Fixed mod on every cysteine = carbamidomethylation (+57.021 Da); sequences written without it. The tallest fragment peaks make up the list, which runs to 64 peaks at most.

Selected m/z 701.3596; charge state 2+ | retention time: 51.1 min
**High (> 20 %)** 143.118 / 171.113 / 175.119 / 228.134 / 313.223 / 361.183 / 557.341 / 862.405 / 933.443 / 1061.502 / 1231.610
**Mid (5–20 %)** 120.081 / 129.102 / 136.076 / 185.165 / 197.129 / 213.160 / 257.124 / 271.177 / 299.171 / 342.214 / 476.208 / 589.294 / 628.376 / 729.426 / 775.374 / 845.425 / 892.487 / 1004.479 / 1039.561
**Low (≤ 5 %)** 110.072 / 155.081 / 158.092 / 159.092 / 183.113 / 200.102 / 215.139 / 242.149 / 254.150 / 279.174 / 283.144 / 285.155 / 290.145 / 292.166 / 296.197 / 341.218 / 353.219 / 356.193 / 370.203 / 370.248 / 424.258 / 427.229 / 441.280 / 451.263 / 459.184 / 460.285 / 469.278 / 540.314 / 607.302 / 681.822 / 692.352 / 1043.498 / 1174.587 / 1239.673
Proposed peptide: AVGIGAASWIDADR
Confidence: very strong, 99%
Not ruled out: none close
PTMs: none; Formula: C61H96N18O20; Calculated mass: 1400.7048 Da; Explained intensity: 72%; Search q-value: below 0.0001; Protein: Glucokinase (FRAAL5091, Q0RFL1); Residues: 54-67; Taxon: Frankia alni; Observed mass: 1400.705 Da; Residues the ladder does not order: A1-V2
Peak identities: a2 143.118 | y1-NH3 158.092 | imm. W 159.092 | b2 171.113 | y1 175.119 | int(GAA) 200.102 | b3 228.134 | int(IGA) 242.149 | y2 290.145 | int(GIGA) 299.171 | a4 313.223 | b4 341.218 | y3 361.183 | a6 441.280 | b6-H2O 451.263 | y4-NH3 459.184 | b6 469.278 | y4 476.208 | b7 540.314 | y5 589.294 | y12-H2O++ 607.302 | precursor-H2O++ 692.352 | y6 775.374 | y7 862.405 | y8 933.443 | y9 1004.479 | y10-H2O 1043.498 | y10 1061.502 | y11 1174.587 | y12 1231.610
Probably mixed in: IVEEYKVTVFYTAPTAIR (3+, m/z 700.72): b2 213.160 | y4 460.285 | y5 557.341 | y6 628.376 | y7 729.426 | y8 892.487 | y9 1039.561 | y11 1239.673

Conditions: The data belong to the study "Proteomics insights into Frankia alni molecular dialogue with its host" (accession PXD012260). The sample is from Frankia alni ACN14a. Conditions of this sample: strain: ACN14a. Digested with trypsin. MS instrument: Q Exactive.